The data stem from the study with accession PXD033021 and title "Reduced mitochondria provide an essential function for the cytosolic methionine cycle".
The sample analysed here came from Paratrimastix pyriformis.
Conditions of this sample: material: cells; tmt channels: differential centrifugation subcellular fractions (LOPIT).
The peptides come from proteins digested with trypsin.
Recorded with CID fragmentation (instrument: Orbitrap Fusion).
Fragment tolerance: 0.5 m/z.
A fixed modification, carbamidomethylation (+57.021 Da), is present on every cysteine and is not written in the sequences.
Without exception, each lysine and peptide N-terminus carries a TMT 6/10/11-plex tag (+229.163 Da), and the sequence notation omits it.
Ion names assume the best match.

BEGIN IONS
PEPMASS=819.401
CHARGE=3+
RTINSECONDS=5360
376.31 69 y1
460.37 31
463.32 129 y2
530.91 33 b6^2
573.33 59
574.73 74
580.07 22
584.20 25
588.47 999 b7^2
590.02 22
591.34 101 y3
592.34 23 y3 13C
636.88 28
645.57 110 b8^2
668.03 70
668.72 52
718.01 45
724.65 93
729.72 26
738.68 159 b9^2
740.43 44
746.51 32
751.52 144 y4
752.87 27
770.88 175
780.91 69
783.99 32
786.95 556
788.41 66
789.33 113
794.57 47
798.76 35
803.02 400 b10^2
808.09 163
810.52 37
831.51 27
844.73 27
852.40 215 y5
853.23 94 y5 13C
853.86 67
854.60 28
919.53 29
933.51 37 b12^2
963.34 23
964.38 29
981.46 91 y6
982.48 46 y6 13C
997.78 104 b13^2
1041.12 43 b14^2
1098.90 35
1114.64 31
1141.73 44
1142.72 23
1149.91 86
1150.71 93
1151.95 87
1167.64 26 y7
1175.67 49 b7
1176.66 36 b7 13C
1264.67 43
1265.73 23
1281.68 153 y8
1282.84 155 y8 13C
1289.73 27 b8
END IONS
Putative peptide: RSQWCLDNWETCQSK [99%]
Formula: C99[13C]8H164N28[15N]2O32S2; Protein's organism: Paratrimastix pyriformis